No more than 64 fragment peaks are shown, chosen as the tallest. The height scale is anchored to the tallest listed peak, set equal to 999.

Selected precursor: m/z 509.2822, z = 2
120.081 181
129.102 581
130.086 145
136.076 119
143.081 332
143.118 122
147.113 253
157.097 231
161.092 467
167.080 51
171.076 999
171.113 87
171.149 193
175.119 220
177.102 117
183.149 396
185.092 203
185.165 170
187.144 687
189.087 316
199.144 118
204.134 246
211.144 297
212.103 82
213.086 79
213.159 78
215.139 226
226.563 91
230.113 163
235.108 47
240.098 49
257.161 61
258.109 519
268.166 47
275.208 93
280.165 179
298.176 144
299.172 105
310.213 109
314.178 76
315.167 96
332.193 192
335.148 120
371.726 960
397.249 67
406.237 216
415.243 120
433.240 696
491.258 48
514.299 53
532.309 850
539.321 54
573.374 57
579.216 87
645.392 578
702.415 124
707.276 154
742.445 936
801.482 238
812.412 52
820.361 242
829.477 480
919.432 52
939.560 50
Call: STSPLVTQGK
Confidence: 99%
Runners-up: none
PTMs: none
Calculated monoisotopic mass: 1016.5502 Da
Precursor error: -0.4 ppm
Share of listed intensity explained: 71%
Protein match: Amino acid/amide ABC transporter substrate-binding protein, HAAT family (Ferpe_1497, H9UDH3)
Specificity: one end was not made by the enzyme
Stretches of unproven order: S1-T2
Peak identities:
129.102 y1-H2O
130.086 y1-NH3
147.113 y1
157.097 internal SP-CO
161.092 a2
167.080 internal SP-H2O
171.076 b2-H2O
183.149 internal PL-CO
185.092 internal SP
185.165 internal LV-CO
189.087 b2
204.134 y2
211.144 internal PL
212.103 internal TQ-H2O
213.159 internal LV
230.113 internal TQ
258.109 b3-H2O
280.165 internal SPL-H2O
298.176 internal SPL
310.213 internal PLV
315.167 y3-NH3
332.193 y3
371.726 y7(2+)
406.237 y8-H2O(2+)
415.243 y8(2+)
433.240 y4
514.299 y5-H2O
532.309 y5
539.321 internal PLVTQ
645.392 y6
742.445 y7
829.477 y8

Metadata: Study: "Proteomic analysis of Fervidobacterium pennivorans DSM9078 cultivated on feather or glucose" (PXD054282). Sample source (organism): Fervidobacterium pennivorans DSM 9078. Recorded for this sample: strain: DSM 9078; genome: CP003260. The peptides come from proteins digested with trypsin. The instrument used was Orbitrap Exploris 480.